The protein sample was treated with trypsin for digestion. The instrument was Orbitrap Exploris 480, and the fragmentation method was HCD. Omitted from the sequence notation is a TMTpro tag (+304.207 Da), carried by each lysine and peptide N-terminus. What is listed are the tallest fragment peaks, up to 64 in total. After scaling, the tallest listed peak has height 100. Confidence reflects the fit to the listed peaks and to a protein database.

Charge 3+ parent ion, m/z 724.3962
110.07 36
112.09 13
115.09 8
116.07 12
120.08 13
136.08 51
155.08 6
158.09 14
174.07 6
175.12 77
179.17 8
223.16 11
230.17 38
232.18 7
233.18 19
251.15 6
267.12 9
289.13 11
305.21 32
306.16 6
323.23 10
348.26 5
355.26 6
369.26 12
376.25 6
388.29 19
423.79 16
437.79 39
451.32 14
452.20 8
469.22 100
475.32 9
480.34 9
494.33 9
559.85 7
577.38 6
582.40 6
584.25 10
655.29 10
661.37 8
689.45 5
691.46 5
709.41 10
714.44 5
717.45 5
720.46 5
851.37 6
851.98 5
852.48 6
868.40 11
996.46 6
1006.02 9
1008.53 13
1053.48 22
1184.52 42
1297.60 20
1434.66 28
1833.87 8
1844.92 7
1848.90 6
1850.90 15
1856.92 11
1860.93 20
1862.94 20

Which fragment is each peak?
175.12 y_1 +R, 306.16 y_2 +M, 469.22 y_3 +Y, 584.25 y_4 +D, 655.29 y_5 +A, 868.40 y_7 +NV, 996.46 y_8 +Q, 1053.48 y_9 +G, 1184.52 y_10 +M, 1297.60 y_11 +I, 1434.66 y_12 +H, 369.26 b_1++ +K, 437.79 b_2++ +H, 494.33 b_3++ +I, 559.85 b_4++ +M, 709.41 b_7++ +GQN, 851.98 b_10++ +VAD, 158.09 y_1-NH3, 289.13 y_2-NH3, 452.20 y_3-NH3, 851.37 y_7-NH3, 223.16 internal HI-CO, 251.15 internal HI, 110.07 H immonium, 112.09 R-NH3 immonium, 136.08 Y immonium, 305.21 cleaved tag, 852.48 b_10++ iso1

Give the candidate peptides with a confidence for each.
KHIMGQNVADYMR
Confidence: 99%

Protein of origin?
Large ribosomal subunit protein uL18 (RPL5, P46777), residues 197 to 209.

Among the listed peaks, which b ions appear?
b1, b2, b3, b4, b7 and b10.